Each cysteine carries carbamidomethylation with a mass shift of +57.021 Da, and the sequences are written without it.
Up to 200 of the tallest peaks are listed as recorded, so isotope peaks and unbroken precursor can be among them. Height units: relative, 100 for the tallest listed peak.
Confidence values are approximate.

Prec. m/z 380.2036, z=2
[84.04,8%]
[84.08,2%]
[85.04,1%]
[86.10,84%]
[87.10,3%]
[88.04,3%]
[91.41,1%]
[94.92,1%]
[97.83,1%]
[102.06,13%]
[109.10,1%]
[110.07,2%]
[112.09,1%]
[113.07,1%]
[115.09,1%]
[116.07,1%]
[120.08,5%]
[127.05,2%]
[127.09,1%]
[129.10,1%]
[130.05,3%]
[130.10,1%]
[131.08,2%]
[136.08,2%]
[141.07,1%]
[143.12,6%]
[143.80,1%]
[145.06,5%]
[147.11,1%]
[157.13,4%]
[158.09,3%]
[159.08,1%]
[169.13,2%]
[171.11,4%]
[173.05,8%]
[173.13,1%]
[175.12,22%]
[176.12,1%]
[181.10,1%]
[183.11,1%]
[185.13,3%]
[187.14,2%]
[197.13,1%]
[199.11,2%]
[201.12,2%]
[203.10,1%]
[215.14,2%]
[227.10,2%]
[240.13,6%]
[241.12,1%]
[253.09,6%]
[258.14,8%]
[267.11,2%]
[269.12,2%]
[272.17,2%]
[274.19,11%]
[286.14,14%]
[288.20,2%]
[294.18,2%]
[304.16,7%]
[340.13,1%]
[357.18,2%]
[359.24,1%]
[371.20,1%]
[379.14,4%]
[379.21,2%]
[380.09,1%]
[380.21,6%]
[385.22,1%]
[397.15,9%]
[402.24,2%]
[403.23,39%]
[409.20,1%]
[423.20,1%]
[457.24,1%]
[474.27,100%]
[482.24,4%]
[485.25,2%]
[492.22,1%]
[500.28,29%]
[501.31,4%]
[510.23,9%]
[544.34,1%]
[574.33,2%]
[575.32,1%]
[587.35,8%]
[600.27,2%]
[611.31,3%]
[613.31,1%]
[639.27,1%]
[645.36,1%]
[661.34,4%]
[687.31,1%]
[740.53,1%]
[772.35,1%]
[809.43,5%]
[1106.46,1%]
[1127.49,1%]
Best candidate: DGLAVER, likely, 65%
Measured neutral mass: 758.393 Da
Fragment matches:
- 175.12: y1
- 304.16: y2
- 403.23: y3
- 474.27: y4
- 587.35: y5
- 294.18: y5^2+
- 173.05: b2
- 286.14: b3
- 357.18: b4
- 158.09: y1-NH3
- 385.22: y3-H2O
- 457.24: y4-NH3
- 88.04: a1
- 145.06: a2
- 258.14: a3
- 371.20: p-H2O^2+
- 143.12: int(GL-CO)
- 157.13: int(LA-CO)
- 171.11: int(GL)
- 185.13: int(LA)
- 84.04: imm. E-H2O
- 86.10: imm. L/I
- 102.06: imm. E
- 112.09: imm. R-NH3
- 87.10: imm. L/I 13C
- 176.12: y1 13C

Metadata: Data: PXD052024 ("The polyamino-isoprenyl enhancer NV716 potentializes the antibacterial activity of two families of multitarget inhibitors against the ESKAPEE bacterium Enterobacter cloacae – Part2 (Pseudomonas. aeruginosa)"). Source organism: Pseudomonas aeruginosa BWHPSA046. Sample details: strain: PAO1; material: total cell lysate; extract: streptavidin enrichment of desthiobiotin-clicked proteins. The protease used was trypsin. Mass spectrometer used: Q Exactive Plus. Where isotope peaks gave a fragment's charge, it was converted to its singly charged m/z.